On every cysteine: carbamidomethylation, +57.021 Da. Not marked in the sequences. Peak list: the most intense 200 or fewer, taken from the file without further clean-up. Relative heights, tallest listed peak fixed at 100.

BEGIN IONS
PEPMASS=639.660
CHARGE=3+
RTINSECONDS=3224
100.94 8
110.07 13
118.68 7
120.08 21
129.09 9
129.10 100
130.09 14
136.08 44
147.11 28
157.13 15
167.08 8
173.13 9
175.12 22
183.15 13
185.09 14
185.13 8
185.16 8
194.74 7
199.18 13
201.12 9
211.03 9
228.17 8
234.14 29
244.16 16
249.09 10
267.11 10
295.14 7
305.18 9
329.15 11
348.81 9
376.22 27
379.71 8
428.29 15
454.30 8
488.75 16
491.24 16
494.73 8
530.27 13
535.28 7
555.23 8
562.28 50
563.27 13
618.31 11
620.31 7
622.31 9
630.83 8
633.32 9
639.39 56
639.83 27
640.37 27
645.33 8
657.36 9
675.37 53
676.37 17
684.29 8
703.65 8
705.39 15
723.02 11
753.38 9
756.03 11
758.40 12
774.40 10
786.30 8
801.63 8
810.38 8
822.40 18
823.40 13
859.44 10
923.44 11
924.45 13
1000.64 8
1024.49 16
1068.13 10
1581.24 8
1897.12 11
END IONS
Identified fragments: 147.11 [y(1)+]; 234.14 [y(2)+]; 305.18 [y(3)+]; 376.22 [y(4)+]; 491.24 [y(5)+]; 562.28 [y(6)+]; 675.37 [y(7)+]; 822.40 [y(8)+]; 923.44 [y(9)+]; 1024.49 [y(10)+]; 563.27 [y(11)++]; 228.17 [b(2)+]; 428.29 [b(4)+]; 705.39 [b(6)+]; 129.10 [y(1)-H2O+]; 130.09 [y(1)-NH3+]; 657.36 [y(7)-H2O+]; 758.40 [y(8)-CH4SO+]; 859.44 [y(9)-CH4SO+]; 774.40 [b(7)-H2O+]; 488.75 [b(9)-H2O++]; 329.15 [ADAA internal]; 136.08 [imm. Y]; 676.37 [y(7)+ isotope]; 823.40 [y(8)+ isotope]; 924.45 [y(9)+ isotope]
First choice: KVTVYNSTTTM[+15.9949]IADAASK
Conf.: confident, 99%
Calculated monoisotopic mass: 1915.9561 Da
Intensity explained: 50%
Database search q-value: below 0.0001
Source protein: RuBisCO large subunit-binding protein subunit alpha, chloroplastic (AXG93_509s1240, A0A176WBB0)
Position in protein: 385-402

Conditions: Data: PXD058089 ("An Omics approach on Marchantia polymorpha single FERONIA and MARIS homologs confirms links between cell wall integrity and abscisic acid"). The biological material was derived from Marchantia polymorpha. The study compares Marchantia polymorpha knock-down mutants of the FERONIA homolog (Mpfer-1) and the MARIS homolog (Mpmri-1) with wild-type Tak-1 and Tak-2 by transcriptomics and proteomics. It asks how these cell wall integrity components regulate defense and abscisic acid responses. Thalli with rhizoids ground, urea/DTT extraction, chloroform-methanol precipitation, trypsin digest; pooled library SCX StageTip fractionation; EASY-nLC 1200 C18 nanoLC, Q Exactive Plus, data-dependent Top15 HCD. Recorded for this sample: run type: fraction series; material: thallus with rhizoids; pooled conditions: Tak-1, Tak-2, Mpfer-1, Mpmri-1; extract: strong cation exchange fractionation; fraction: SCX fraction 8. The enzyme used for digestion was trypsin. Fragmentation by HCD; spectra measured on Q Exactive Plus.